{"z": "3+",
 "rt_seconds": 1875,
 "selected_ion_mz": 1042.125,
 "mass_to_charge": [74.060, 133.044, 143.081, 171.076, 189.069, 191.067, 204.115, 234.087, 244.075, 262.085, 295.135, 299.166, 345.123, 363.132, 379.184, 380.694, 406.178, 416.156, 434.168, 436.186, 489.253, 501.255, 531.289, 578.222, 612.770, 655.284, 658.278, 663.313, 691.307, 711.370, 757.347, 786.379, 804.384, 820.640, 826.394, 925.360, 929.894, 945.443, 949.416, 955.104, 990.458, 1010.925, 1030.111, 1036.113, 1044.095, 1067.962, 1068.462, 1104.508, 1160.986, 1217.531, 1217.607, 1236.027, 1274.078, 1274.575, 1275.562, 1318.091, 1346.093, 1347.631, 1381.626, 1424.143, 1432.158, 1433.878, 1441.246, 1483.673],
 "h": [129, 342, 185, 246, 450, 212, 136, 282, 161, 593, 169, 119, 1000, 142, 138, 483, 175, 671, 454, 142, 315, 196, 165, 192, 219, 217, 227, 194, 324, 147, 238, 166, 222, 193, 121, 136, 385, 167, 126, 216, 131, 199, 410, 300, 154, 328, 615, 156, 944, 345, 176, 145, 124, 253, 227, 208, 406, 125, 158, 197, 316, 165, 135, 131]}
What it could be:
1) C(cam)TTAGSLLWNYWC(cam)SVTADYDRDGAWR (confidence 0.90)
Modifications: carbamidomethylation on C1 and carbamidomethylation on C13 | Formula: C137H194N38O43S2 | Calculated mass: 3123.3603 Da | Intensity explained: 61% | Order taken from the database: C1-T2, G5-S6, Y11-T16, A17-D20, R21-D22, G23-R26
Fragment annotation: 345.123 = b(3)-H2O | 1160.986 = y(18) 2+ | 416.156 = b(4)-H2O | 1068.462 = y(17) 2+ isotope | 262.085 = b(2) | 380.694 = y(6) 2+ | 434.168 = b(4) | 1346.093 = y(22) 2+ | 1217.531 = y(19) 2+ | 133.044 = a(1) | 1067.962 = y(17) 2+ | 691.307 = b(7) | 1432.158 = y(24) 2+ | 489.253 = y(4) | 1036.113 = precursor-H2O 3+ | 234.087 = a(2) | 1274.575 = y(20) 2+ isotope | 804.384 = b(8) | 612.770 = y(10) 2+ | 1010.925 = y(16) 2+ | 663.313 = a(7) | 578.222 = b(6) | 786.379 = b(8)-H2O | 244.075 = b(2)-H2O | 1381.626 = y(23) 2+ | 1104.508 = b(10) | 363.132 = b(3) | 990.458 = b(9) | 74.060 = immonium T | 1274.078 = y(20) 2+

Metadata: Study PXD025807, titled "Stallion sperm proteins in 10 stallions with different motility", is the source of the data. The sample originates from Equus caballus. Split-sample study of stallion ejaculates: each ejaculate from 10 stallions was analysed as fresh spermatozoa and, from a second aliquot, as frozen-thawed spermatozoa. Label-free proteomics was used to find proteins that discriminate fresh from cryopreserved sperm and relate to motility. Sample details: material: spermatozoa; method: reversed-phase UHPLC, positive ESI, Q-TOF, auto MS/MS, label-free. Proteolysis was carried out with trypsin. Fragmentation was done with CID.